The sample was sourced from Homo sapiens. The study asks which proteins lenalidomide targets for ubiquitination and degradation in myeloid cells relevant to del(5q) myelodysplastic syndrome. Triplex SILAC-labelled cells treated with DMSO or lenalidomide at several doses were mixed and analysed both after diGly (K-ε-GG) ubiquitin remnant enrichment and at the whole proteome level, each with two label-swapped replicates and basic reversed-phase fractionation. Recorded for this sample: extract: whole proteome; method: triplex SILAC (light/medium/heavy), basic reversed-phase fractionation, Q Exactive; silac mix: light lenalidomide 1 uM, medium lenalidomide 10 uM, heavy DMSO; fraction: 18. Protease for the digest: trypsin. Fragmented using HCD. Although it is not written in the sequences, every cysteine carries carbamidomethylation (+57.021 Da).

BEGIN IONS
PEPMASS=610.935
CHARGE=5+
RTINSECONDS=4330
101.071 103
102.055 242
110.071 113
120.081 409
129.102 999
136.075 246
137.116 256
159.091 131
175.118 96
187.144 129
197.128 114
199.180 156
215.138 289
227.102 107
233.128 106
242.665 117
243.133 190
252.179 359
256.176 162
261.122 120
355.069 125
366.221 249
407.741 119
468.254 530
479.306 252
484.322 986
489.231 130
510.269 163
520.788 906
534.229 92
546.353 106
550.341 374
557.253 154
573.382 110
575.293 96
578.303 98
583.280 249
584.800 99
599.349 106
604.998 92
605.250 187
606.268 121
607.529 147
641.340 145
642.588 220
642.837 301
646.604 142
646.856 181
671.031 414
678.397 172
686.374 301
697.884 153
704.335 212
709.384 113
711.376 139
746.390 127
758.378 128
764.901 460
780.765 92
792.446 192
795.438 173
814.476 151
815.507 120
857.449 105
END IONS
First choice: RVPDDKTINEILKPYIDPEKSDPVIR [99%]
From protein: Box C/D snoRNA protein 1 (ZNHIT6, Q9NWK9)
Observed mass: 3049.639 Da
Matched peaks: 102.06 immonium E, 120.08 b2-NH3 2+, 136.08 immonium Y, 175.12 y1, 187.14 int. TI-CO, 197.13 int. VP, 215.14 int. TI, 227.10 int. PE, 233.13 int. PY-CO, 242.67 y4 2+, 243.13 int. EI, 256.18 b2, 261.12 int. PY, 407.74 y7 2+, 468.25 b4, 484.32 y4, 489.23 int. PYID, 510.27 y13 3+, 520.79 y9 2+, 557.25 int. PDDKT, 578.30 y10 2+, 583.28 b5, 584.80 b10 2+, 599.35 y5, 607.53 prec-NH3 5+, 641.34 b11 2+, 671.03 b17 3+, 686.37 y6, 697.88 b12 2+, 709.38 y18 3+, 711.38 b6, 746.39 b19 3+, 764.90 y13 2+, 780.77 y20 3+, 814.48 y7